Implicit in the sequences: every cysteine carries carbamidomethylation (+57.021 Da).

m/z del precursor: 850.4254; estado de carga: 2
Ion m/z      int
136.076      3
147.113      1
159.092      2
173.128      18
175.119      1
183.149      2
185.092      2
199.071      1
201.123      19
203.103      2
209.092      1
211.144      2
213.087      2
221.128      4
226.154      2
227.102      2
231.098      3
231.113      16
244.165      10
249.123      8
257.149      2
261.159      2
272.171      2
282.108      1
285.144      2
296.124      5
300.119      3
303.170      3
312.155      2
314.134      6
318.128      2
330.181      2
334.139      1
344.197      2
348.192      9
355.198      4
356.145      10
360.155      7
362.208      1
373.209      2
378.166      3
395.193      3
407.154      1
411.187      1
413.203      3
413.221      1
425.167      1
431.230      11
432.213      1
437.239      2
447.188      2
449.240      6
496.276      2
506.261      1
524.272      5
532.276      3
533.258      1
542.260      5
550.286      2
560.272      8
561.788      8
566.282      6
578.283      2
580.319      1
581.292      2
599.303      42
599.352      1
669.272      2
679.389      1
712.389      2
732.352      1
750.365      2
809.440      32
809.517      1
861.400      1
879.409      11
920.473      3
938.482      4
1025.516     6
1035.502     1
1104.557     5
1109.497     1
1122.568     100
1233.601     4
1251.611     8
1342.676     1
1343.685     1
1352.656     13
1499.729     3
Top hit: SLFTEPSEPLPEEPK [99%]
Monoisotopic mass: 1698.8352 Da | Error: +0.6 ppm | Matched intensity: 85% | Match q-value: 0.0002 | Protein: Probable proton-coupled zinc antiporter SLC30A3 (Slc30a3, P97441) | Species: Mus musculus | Neutral mass: 1698.836 Da | Order not fixed by the main ion series: S1-L2, P11-E12
Assigned peaks: 147.113 is y1; 173.128 is a2; 183.149 is PL-CO internal; 185.092 is PS internal; 201.123 is b2; 203.103 is TE-CO internal; 209.092 is EP-H2O internal; 211.144 is PL internal; 213.087 is TE-H2O internal; 221.128 is FT-CO internal; 226.154 is y2-H2O; 227.102 is EP internal; 231.098 is TE internal; 231.113 is FT-H2O internal; 244.165 is y2; 249.123 is FT internal; 261.159 is LF internal; 296.124 is EPS-H2O internal; 314.134 is EPS internal; 330.181 is b3-H2O; 344.197 is LFT-H2O internal; 348.192 is b3; 355.198 is y3-H2O; 356.145 is PEE internal; 360.155 is FTE-H2O internal; 362.208 is LFT internal; 373.209 is y3; 378.166 is FTE internal; 411.187 is PSEP internal; 431.230 is b4-H2O; 437.239 is EPLP internal; 449.240 is b4; 524.272 is PSEPL internal; 550.286 is a5; 560.272 is b5-H2O; 561.788 is y10^2+; 566.282 is PLPEE internal; 578.283 is b5; 581.292 is y5-H2O; 599.303 is y5; 712.389 is y6; 750.365 is y13^2+; 809.440 is y7; 920.473 is y8-H2O; 938.482 is y8; 1025.516 is y9; 1104.557 is y10-H2O; 1122.568 is y10; 1233.601 is y11-H2O; 1251.611 is y11; 1352.656 is y12; 1499.729 is y13

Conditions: The biological source of the sample is Mus musculus. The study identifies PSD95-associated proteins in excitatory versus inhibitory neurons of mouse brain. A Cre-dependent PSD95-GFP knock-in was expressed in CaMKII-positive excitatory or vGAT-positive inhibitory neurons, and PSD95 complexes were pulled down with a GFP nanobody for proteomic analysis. Sample conditions: genotype: PSD95-GFP knock-in, Cre in vGAT inhibitory neurons; neuron type: inhibitory; extract: GFP nanobody pull-down of PSD95 complexes. The protease here was trypsin. MS instrument: LTQ | fragmentation: HCD.